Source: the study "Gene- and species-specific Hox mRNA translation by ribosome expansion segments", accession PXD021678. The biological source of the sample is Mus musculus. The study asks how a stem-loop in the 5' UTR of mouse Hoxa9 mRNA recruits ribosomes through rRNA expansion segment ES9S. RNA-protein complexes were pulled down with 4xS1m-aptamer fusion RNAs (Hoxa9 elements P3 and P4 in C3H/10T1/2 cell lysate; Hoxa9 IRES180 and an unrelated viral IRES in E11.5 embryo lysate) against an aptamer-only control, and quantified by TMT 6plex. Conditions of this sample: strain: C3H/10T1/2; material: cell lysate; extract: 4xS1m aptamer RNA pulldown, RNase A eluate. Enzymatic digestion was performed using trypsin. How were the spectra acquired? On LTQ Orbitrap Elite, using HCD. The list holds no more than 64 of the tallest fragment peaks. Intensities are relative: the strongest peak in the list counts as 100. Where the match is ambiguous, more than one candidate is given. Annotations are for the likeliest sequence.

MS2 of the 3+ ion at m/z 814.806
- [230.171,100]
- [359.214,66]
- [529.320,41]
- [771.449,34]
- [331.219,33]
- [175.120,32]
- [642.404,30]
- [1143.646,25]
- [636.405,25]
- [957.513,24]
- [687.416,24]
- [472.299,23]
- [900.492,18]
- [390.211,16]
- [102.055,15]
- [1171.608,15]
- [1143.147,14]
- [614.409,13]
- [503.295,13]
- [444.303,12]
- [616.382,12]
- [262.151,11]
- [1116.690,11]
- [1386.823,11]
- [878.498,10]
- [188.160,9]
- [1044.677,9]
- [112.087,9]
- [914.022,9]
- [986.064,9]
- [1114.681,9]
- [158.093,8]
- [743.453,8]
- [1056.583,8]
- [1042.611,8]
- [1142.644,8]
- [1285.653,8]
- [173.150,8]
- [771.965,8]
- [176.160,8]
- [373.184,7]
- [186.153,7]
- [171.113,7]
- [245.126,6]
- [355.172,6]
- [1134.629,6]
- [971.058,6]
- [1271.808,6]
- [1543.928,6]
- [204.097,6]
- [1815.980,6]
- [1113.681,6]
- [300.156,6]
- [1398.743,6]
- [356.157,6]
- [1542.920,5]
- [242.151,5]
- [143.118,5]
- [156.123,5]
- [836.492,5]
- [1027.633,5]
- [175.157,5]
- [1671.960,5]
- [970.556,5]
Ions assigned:
175.120 y1 +R
262.151 y2 +S
390.211 y3 +Q
503.295 y4 +I
616.382 y5 +L
687.416 y6 +A
1044.677 y7 +K[TMT6plex]
1271.808 y9 +NL
636.405 y9++
1386.823 y10 +D
743.453 y11++ +V
1542.920 y12 +G
771.965 y12++
1671.960 y13 +E
836.492 y13++
986.064 y16++ +GLE
1042.611 y17++ +L
359.214 b1 +[TMT6plex]-E
472.299 b2 +L
529.320 b3 +G
642.404 b4 +L
771.449 b5 +E
900.492 b6 +E
957.513 b7 +G
1056.583 b8 +V
1171.608 b9 +D
1285.653 b10 +N
1398.743 b11 +L
878.498 b12++ +K[TMT6plex]
914.022 b13++ +A
970.556 b14++ +L
158.093 y1-NH3
245.126 y2-NH3
373.184 y3-NH3
331.219 a1
444.303 a2
614.409 a4
143.118 int(LG-CO)
171.113 int(LG)
242.151 int(IQ)
300.156 int(GLE)
102.055 immonium E
112.087 immonium R-NH3
230.171 cleaved tag
971.058 b14++ 13C
1543.928 y12 13C
Top candidate: [TMT6plex]-ELGLEEGVDNLK[TMT6plex]ALIQSR (prob. 99%)
Share of listed intensity explained: 83%; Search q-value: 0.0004; Protein: DnaJ homolog subfamily C member 9 (Dnajc9, Q91WN1); Protein positions: 206-223; Species: Mus musculus; Observed mass: 2441.396 Da